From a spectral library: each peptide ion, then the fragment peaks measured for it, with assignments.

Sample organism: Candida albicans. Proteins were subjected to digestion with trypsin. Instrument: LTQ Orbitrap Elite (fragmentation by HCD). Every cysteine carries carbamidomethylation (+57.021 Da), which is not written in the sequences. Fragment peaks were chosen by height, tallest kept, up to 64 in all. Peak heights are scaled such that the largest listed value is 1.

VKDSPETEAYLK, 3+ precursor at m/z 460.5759
102.0560;0.30 = imm(E)
120.0817;0.09
129.0667;0.13
129.1031;1.00 = y1-H2O+
130.0871;0.25 = y1-NH3+
131.0822;0.07
136.0765;0.37 = imm(Y)
141.1031;0.15
147.1137;0.47 = y1+
155.0823;0.09
157.1343;0.09
159.0777;0.09
169.0982;0.09
171.1137;0.25
173.1299;0.07
175.1201;0.12
185.1297;0.09
197.1298;0.43
199.1090;0.06
201.0882;0.12
201.1247;0.22
203.1039;0.08
207.1136;0.06
215.1403;0.55
225.1246;0.08
226.1197;0.12
227.1037;0.09
231.0989;0.12
235.1085;0.08
242.1516;0.13
243.1348;0.08
244.1310;0.06
246.1577;0.13
250.1482;0.12
260.1982;0.30 = y2+
302.1365;0.14 = internal-TEA
305.1841;0.16
331.1648;0.07 = internal-KDS
338.6780;0.15
359.1585;0.16
406.2323;0.22 = y3-NH3+
423.2627;0.12 = y3+
424.7192;0.07
426.2496;0.09
430.2314;0.14 = b4+
442.2722;0.09
462.2739;0.25
466.7415;0.08 = y8-H2O++
494.3005;0.21 = y4+
508.2587;0.07
519.3174;0.18
557.2635;0.06
579.2967;0.10
581.2720;0.10
584.3184;0.21
606.3498;0.31
623.3450;0.15 = y5+
676.3480;0.17
677.3873;0.43
724.3912;0.17 = y6+
740.4102;0.13
751.3768;0.14
804.4069;0.15
811.4485;0.06
Reliability: 0.99

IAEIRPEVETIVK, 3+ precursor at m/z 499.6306
102.0560;0.12 = imm(E)
110.0722;0.12
113.0720;0.09
120.0817;0.39
129.1031;0.65 = y1-H2O+
130.0872;0.47 = y1-NH3+
136.0765;0.26
141.1030;0.08
141.1395;0.24
145.0982;0.15
147.1137;0.84 = y1+
157.1345;0.51 = a2+
169.0988;0.06
169.1346;0.94
173.0930;0.21
175.1202;0.14
183.1505;0.32
185.1296;0.31 = b2+
187.1454;0.08
191.0826;0.08
197.1298;1.00
201.0887;0.07
211.1452;0.15
215.1402;0.08
219.1506;0.06
228.1723;0.07 = y2-H2O+
244.1301;0.10
246.1827;0.44 = y2+
260.1987;0.07
268.1671;0.15
294.1829;0.10
365.2311;0.46
378.7191;0.09
418.2701;0.11
452.2502;0.06
460.3161;0.06 = y4+
470.2674;0.14
504.2635;0.07
513.2684;0.07
519.3168;0.46
592.3594;0.21 = y10++
632.4020;0.19
641.3350;0.12
650.3666;0.09
656.8809;0.24 = y11++
692.3998;0.57 = y12++
696.3750;0.06
729.4549;0.74
735.9116;0.06
756.4312;0.06
800.4924;0.25
825.4531;0.11
853.4465;0.07
914.5263;0.06 = y8+
924.4877;0.16
954.4973;0.13
1007.5236;0.11
1025.5322;0.30
1039.5887;0.09
1067.5857;0.12
1110.6213;0.15 = a10+
1138.6233;0.22 = b10+
1209.6915;0.06
1237.6857;0.08
Reliability: 0.99

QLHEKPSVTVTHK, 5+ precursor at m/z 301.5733
101.0719;0.06 = a1+
110.0722;1.00 = imm(H)
113.1082;0.04
115.0875;0.04
122.0720;0.04
128.1078;0.05
129.1031;0.23 = y1-H2O+
130.0871;0.09 = y1-NH3+
138.0670;0.03
141.1030;0.05
147.1136;0.08 = y1+
153.1030;0.07
155.1187;0.05
156.0776;0.13
157.0981;0.05 = internal-PS-CO
159.1137;0.09
166.0621;0.06
167.0937;0.08
173.1295;0.36 = internal-VT-CO
185.0930;0.04 = internal-PS
193.1112;0.05
195.0887;0.15
197.1297;0.12
201.1244;0.05 = internal-VT
211.1199;0.06 = internal-TH-CO
221.1045;0.06 = internal-TH-H2O
222.0883;0.08
239.1151;0.47 = internal-TH
240.1364;0.04
248.1522;0.03
251.1514;0.04 = internal-LH
257.1258;0.08
266.1631;0.14 = y2-H2O+
267.1102;0.08 = internal-HE
276.1524;0.03
284.1729;0.23 = y2+
286.1625;0.04
293.1728;0.03 = y5++
316.6813;0.04
325.6864;0.05
334.1888;0.10
337.1888;0.05
338.1852;0.03 = internal-VTH
344.6786;0.03
358.6916;0.03 = b6-NH3++
359.1856;0.05
362.1841;0.30 = b3-NH3+
367.2093;0.07 = b6++
379.2078;0.03 = b3+
385.2214;0.31 = y3+
388.2106;0.04
393.2019;0.07
395.2057;0.04 = internal-HEK
402.2084;0.04 = b7-NH3++
428.7393;0.06
437.7454;0.10
463.2327;0.06
484.2929;0.09 = y4+
491.2275;0.22 = b4-NH3+
503.2964;0.05
508.2536;0.07 = b4+
585.3388;0.06 = y5+
619.3226;0.05 = b5-NH3+
688.3456;0.06
Reliability: 0.99

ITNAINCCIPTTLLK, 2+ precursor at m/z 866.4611
101.0721;0.11
104.0538;0.07
110.0723;0.21
120.0816;0.22
129.1033;0.26 = y1-H2O+
130.0871;0.13 = y1-NH3+
136.0767;0.14
145.0981;0.08
147.1137;0.24 = y1+
157.1347;0.12 = internal-AI-CO
158.0936;0.19 = internal-NA-CO
159.0932;0.06
173.0933;0.14
175.1203;0.21
183.1507;0.10
185.1297;0.09 = internal-AI
186.0885;0.32 = internal-NA
187.1454;0.13 = a2+
197.1293;0.14 = b2-H2O+
215.1402;0.19 = b2+
216.0995;0.18 = internal-TN
227.1763;0.07 = internal-LL
228.1355;0.09 = internal-IN
260.1984;0.13 = y2+
271.1058;0.08
275.0822;0.07 = internal-NC
282.1455;0.12 = internal-PTT-H2O
287.1365;0.33 = internal-TNA
299.1729;0.13 = internal-NAI
300.1551;0.08 = internal-PTT
311.1733;0.28 = b3-H2O+
329.1841;0.31 = b3+
344.1042;0.06
355.2018;0.08
358.1358;0.07
372.2271;0.22 = a4+
373.2827;0.06 = y3+
382.2096;0.06 = b4-H2O+
395.2300;0.07
400.2214;0.59 = b4+
413.2437;0.14 = internal-IPTT
435.1125;0.10 = internal-NCC
444.2854;0.09
457.1890;0.10
466.2805;0.15
474.3317;0.08 = y4+
526.3235;0.12 = internal-PTTLL
672.4338;1.00 = y6+
785.5193;0.12 = y7+
850.4791;0.09
868.5316;0.36
945.5574;0.12 = y8+
990.4647;0.06
1011.5518;0.06
1015.5305;0.09
1074.5398;0.07
1105.5801;0.20 = y9+
1129.5734;0.16
1131.5569;0.06
1195.5961;0.12
1219.6266;0.46 = y10+
1332.7075;0.18 = y11+
1334.6899;0.06
1403.7396;0.06 = y12+
Reliability: 0.99

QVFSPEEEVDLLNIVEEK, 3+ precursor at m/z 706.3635
101.0720;0.18 = a1+
102.0560;0.44 = imm(E)
110.0723;0.10
120.0817;0.88 = imm(F)
129.1033;0.26 = y1-H2O+
130.0872;0.19 = y1-NH3+
136.0766;0.30
147.1138;0.26 = y1+
157.1346;0.20
159.0926;0.14
175.1202;0.34
177.1032;0.17
183.1140;0.23
185.1297;0.16
199.1092;0.11
199.1817;0.22
200.1408;0.26 = a2+
201.1247;1.00
203.1039;0.26 = y3++
215.1400;0.12
216.0992;0.30
226.0836;0.16
227.1040;0.22
227.1769;0.10
228.1357;0.51 = b2+
229.1196;0.51
231.0984;0.23
244.0941;0.61
258.1462;0.14 = y2-H2O+
259.0931;0.13
276.1582;0.11 = y2+
286.1417;0.40
341.2202;0.15 = internal-LLN
349.2108;0.10
356.1472;0.11 = internal-PEE
357.1797;0.41
387.1902;0.18 = y3-H2O+
405.2034;0.13 = y3+
446.2394;0.15
485.1910;0.11 = internal-PEEE
504.2687;0.21 = y4+
575.2802;0.19
610.3239;0.18
628.4166;0.11
670.3544;0.18
674.3523;0.37
723.4097;0.26
727.4915;0.10
731.4028;0.25 = y6+
773.4231;0.23
828.5350;0.16
844.4861;0.15 = y7+
896.4507;0.12
923.5318;0.11
942.5799;0.50
946.4116;0.10 = b8+
980.5510;0.34
1000.5486;0.35
1055.6654;0.30
1072.5972;0.17 = y9+
1113.6372;0.11
1168.7515;0.15
1184.6459;0.16
1277.6947;0.12
Reliability: 0.99